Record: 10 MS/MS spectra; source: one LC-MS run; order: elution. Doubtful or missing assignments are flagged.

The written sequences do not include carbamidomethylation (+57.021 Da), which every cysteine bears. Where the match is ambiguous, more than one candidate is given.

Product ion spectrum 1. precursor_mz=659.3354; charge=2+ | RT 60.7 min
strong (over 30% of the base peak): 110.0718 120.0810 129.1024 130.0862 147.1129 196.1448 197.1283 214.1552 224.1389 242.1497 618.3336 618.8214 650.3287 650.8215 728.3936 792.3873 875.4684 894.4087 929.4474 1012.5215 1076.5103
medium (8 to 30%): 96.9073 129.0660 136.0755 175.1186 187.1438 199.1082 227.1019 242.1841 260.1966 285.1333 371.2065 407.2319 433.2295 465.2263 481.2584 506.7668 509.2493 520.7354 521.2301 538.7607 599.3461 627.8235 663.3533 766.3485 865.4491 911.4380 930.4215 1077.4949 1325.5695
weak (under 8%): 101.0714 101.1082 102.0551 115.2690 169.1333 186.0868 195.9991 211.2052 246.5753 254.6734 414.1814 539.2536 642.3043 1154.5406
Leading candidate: QIFHEQQM(ox)LK (prob. 0.99)
Bond coverage: 7 of 9; Protein: Phycobilisome rod-core linker polypeptide CpcG (NIES30_02950, A0A1U7JB82); Position in protein: 57-66
Explained peaks: y1 +K 147.1129; y2 +L 260.1966; y3 +M(ox) 407.2319; y5 +QQ 663.3533; y6 +E 792.3873; y7 +H 929.4474; y7²⁺ 465.2263; y8 +F 1076.5103; y8²⁺ 538.7607; b2 +QI 242.1497; b7 911.4380; y1-H2O 129.1024; y1-NH3 130.0862; y2-H2O 242.1841; y5-CH4SO 599.3461; y6-CH4SO 728.3936; y7-CH4SO 865.4491; y7-CH4SO²⁺ 433.2295; y8-CH4SO 1012.5215; y8-CH4SO²⁺ 506.7668; b2-H2O 224.1389; b3-H2O 371.2065; b4-NH3 509.2493; b6-NH3 766.3485; b7-NH3 894.4087; b8-H2O²⁺ 520.7354; b8-NH3²⁺ 521.2301; b9-NH3 1154.5406; a1 101.0714; a2 214.1552; prec-H2O²⁺ 650.3287; prec-NH3²⁺ 650.8215; int FH 285.1333; imm(K) 101.1082; imm(E) 102.0551; imm(H) 110.0718; imm(F) 120.0810

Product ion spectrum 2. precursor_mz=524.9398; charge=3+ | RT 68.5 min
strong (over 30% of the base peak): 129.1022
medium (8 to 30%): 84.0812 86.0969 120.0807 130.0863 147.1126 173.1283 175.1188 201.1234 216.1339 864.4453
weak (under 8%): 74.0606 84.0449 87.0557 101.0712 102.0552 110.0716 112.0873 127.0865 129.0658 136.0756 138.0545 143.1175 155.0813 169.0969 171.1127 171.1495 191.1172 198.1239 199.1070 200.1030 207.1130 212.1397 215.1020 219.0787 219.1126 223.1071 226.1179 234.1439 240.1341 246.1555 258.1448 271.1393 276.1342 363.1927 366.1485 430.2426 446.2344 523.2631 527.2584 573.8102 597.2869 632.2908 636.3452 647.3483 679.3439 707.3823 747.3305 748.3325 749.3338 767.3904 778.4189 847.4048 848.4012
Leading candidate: SKFAM(ox)KPGLSFSEK (prob. 0.90)
Bond coverage: 5 of 13
Explained peaks: y1 +K 147.1126; y1²⁺ 74.0606; y5 597.2869; y7 +GL 767.3904; y8 +P 864.4453; y12²⁺ 679.3439; b2 +SK 216.1339; y1-H2O 129.1022; y1-NH3 130.0863; y2-H2O 258.1448; y12-CH4SO²⁺ 647.3483; b2-H2O 198.1239; b2-NH3 199.1070; int FAM(ox) 366.1485; imm(E-H2O) 84.0449; imm(K-NH3) 84.0812; imm(L/I) 86.0969; imm(E) 102.0552; imm(F) 120.0807

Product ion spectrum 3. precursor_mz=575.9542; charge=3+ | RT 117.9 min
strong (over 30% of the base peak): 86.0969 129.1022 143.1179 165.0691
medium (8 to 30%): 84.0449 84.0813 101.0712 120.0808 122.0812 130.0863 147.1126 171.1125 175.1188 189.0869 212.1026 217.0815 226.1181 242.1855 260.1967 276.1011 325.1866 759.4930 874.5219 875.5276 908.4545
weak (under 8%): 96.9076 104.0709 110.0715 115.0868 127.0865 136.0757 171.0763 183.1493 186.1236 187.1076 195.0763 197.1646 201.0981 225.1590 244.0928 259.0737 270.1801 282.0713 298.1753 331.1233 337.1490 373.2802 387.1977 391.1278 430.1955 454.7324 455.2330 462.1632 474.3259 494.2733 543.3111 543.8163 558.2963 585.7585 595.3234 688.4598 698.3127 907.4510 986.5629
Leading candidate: SEMGKLELDQTFTAR (prob. 0.45); alternatively anything else (prob. 0.55)
Explained peaks: y1 +R 175.1188; y4 +FTA 494.2733; y5 +T 595.3234; b2 +SE 217.0815; a2 189.0869; imm(E-H2O) 84.0449; imm(K-NH3) 84.0813; imm(L/I) 86.0969; imm(Q) 101.0712; imm(F) 120.0808
Another precursor seems to contribute: M(ox)QDAITTLIK, 2+, precursor 575.31. Ions: y1 147.1126; y2 260.1967; b2 276.1011; y3 373.2802; b3 391.1278; b4 462.1632; y4 474.3259; y6 688.4598; y7 759.4930; y8 874.5219

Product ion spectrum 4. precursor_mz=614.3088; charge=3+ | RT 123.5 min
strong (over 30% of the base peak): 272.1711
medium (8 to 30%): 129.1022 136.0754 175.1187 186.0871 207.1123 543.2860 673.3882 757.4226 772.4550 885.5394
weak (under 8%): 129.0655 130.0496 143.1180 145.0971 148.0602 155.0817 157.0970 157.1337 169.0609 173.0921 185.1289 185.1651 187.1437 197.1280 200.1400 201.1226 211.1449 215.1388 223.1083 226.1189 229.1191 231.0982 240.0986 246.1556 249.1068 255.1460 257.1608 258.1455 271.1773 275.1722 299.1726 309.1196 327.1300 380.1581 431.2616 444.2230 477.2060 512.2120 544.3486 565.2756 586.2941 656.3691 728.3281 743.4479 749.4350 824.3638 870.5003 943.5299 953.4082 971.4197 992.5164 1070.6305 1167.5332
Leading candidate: QQTGDGPGTELTLVGDPR (prob. 0.90)
Bond coverage: 7 of 17
Explained peaks: y1 +R 175.1187; y2 +P 272.1711; y4 +GD 444.2230; y5 +V 543.2860; y6 +L 656.3691; y7 +T 757.4226; y8 +L 870.5003; b10 971.4197; y2-NH3 255.1460; b2-NH3 240.0986; b5-H2O 512.2120; b9-H2O 824.3638; b10-H2O 953.4082; b12-H2O 1167.5332; int GDGP 327.1300

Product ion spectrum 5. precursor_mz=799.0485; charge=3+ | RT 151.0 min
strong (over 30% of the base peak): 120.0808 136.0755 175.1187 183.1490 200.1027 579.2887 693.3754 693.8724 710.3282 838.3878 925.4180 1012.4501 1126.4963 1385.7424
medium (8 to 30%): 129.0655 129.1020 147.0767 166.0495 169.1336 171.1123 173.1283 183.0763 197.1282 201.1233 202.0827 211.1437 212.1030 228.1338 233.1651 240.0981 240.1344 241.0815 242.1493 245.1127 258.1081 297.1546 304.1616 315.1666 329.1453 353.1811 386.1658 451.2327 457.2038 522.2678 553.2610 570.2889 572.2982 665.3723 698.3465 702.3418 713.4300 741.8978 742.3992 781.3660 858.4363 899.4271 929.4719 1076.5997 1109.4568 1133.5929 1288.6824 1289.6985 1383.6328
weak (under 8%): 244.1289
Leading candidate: AQEQLQNSLGSLNSSGAMGAFER (prob. 0.99)
Bond coverage: 18 of 22
Explained peaks: y1 +R 175.1187; y2 +E 304.1616; y3 +F 451.2327; y4 +A 522.2678; y5 +G 579.2887; y6 +M 710.3282; y7 +A 781.3660; y8 +G 838.3878; y9 +S 925.4180; y10 +S 1012.4501; y11 +N 1126.4963; y14 +GSL 1383.6328; b2 +AQ 200.1027; b3 +E 329.1453; b4 +Q 457.2038; b5 +L 570.2889; b6 +Q 698.3465; b8 +NS 899.4271; b2-NH3 183.0763; b5-NH3 553.2610; int GA 129.0655; int LG 171.1123; int SL-CO 173.1283; int SL 201.1233; int NS 202.0827; int LN 228.1338; int QE-H2O 240.0981; int QL 242.1493; int QE 258.1081; int NSL-H2O 297.1546; int NSL 315.1666; int QEQ 386.1658; imm(F) 120.0808

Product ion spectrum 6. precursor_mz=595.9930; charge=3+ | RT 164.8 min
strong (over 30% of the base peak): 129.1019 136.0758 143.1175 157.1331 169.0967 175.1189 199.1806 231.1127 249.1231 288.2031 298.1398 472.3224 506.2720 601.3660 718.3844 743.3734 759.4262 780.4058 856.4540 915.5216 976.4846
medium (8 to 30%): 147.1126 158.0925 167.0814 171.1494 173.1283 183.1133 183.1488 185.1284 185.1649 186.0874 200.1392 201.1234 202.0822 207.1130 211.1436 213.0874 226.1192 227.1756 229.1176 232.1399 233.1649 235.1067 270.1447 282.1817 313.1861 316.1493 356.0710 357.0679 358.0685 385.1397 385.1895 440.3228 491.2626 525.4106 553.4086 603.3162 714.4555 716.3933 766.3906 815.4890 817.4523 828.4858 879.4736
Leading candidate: not identified

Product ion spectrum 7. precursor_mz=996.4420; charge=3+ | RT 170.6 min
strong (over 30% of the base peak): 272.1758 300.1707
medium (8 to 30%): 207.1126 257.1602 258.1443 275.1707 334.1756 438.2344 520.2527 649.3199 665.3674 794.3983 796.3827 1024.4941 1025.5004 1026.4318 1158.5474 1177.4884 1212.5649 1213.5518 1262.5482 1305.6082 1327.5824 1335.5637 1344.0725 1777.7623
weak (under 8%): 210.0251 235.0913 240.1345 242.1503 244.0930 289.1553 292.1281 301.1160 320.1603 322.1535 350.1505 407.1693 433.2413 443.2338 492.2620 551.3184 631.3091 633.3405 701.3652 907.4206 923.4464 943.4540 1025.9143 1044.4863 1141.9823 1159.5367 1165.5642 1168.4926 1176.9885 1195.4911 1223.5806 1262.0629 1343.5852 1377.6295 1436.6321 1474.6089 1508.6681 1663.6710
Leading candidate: IWYGIATSH(ox)DFESHDGMTEENLYQK (prob. 0.45); alternatively IWYGIATSHDFESHDGM(ox)TEENLYQK (prob. 0.35); alternatively IWYGIATSHDFESH(ox)DGMTEENLYQK (prob. 0.15)
The site of the modification is ambiguous.
Explained peaks under the best match: y2 +QK 275.1707; y3 +Y 438.2344; y4 +L 551.3184; y5 +N 665.3674; y6 +E 794.3983; y7 +E 923.4464; y8 +T 1024.4941; y10 +GM 1212.5649; y11 +D 1327.5824; b2 +IW 300.1707; b4 +YG 520.2527; b5 +I 633.3405; b12 1436.6321; y2-H2O 257.1602; y2-NH3 258.1443; y23-H2O²⁺ 1335.5637; a2 272.1758; a4 492.2620; int GIA 242.1503; int EN 244.0930; int YQ 292.1281; int WY-CO 322.1535; int YGI 334.1756; int WY 350.1505; int WYG 407.1693

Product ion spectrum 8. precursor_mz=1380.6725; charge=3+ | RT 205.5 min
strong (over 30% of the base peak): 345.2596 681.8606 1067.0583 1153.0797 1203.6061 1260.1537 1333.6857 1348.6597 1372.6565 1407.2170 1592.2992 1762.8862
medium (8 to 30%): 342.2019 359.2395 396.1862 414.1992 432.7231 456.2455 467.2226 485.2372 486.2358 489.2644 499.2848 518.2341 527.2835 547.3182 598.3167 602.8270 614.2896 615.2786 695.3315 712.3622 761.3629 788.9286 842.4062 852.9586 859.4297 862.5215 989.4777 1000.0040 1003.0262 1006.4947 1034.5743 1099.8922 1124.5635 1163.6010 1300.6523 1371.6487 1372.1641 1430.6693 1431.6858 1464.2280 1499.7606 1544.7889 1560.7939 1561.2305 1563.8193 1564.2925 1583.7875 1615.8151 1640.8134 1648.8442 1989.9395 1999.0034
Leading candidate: no reliable match

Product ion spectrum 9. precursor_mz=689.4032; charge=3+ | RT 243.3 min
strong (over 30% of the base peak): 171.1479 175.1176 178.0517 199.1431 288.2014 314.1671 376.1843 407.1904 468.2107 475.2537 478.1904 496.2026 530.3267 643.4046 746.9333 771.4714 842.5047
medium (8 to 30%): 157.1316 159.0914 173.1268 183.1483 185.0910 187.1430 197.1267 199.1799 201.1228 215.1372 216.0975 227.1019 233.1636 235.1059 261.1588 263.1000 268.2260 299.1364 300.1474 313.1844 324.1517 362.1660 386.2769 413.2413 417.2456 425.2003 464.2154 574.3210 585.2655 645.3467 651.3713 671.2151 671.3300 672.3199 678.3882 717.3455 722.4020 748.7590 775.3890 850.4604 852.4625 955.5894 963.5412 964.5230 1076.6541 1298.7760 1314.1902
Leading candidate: VVDFLPPETLLAQLIELR (prob. 0.99)
Bond coverage: 12 of 17
Explained peaks: y1 +R 175.1176; y2 +L 288.2014; y3 +E 417.2456; y4 +I 530.3267; y5 +L 643.4046; y6 +Q 771.4714; y7 +A 842.5047; y8 +L 955.5894; y11 +ETL 1298.7760; y13²⁺ +PP 746.9333; b2 +VV 199.1431; b3 +D 314.1671; b5 +FL 574.3210; y7-NH3²⁺ 413.2413; a2 171.1479; int TL-CO 187.1430; int TL-H2O 197.1267; int TL 215.1372; int PE 227.1019; int FL-CO 233.1636; int DF-CO 235.1059; int FL 261.1588; int DF 263.1000; int LAQ 313.1844; int PPE 324.1517; int VDF 362.1660; int DFL 376.1843; int PPET 425.2003; int VDFL 475.2537; int PPETLL 651.3713

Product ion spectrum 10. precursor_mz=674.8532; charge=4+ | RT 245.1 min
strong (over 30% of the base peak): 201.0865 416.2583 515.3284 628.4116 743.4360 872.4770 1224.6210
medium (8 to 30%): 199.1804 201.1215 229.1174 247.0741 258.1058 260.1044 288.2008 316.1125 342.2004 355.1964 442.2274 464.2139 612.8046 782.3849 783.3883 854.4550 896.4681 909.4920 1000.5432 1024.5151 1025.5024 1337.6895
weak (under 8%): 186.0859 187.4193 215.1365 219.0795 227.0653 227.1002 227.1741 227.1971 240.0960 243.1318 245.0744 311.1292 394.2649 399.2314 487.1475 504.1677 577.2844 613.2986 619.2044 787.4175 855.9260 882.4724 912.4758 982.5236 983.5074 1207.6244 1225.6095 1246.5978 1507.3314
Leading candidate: AEDPEKILEQAIIDMQEDLVQLR (prob. 0.99)
Bond coverage: 16 of 22
Explained peaks: y2 +LR 288.2008; y3 +Q 416.2583; y4 +V 515.3284; y5 +L 628.4116; y6 +D 743.4360; y7 +E 872.4770; y8 +Q 1000.5432; y10 +DM 1246.5978; b2 +AE 201.0865; b3 +D 316.1125; b7 783.3883; b8 +L 896.4681; b9 +E 1025.5024; b10²⁺ +Q 577.2844; b11 +A 1224.6210; b11²⁺ 612.8046; b12 +I 1337.6895; y3-NH3 399.2314; y8-H2O 982.5236; y8-NH3 983.5074; int IL-CO 199.1804; int ID-CO 201.1215; int LE-CO 215.1365; int DM-CO 219.0795; int ED-H2O 227.0653; int PE 227.1002; int IL 227.1741; int ID 229.1174; int EQ-H2O 240.0960; int LE 243.1318; int ED 245.0744; int DM 247.0741; int EQ 258.1058; int MQ 260.1044; int IID 342.2004; int PEK 355.1964; int LEQA 442.2274

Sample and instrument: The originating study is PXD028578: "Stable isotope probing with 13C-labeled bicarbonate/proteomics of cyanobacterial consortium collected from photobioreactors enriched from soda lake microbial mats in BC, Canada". Species sampled: Phormidium sp. OSCR. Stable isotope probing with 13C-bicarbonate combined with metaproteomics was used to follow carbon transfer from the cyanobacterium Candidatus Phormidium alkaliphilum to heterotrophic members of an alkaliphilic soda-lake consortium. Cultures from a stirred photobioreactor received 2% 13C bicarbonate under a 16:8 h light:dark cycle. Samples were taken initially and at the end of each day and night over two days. Digestion: trypsin. Run on Q Exactive, fragmented with HCD.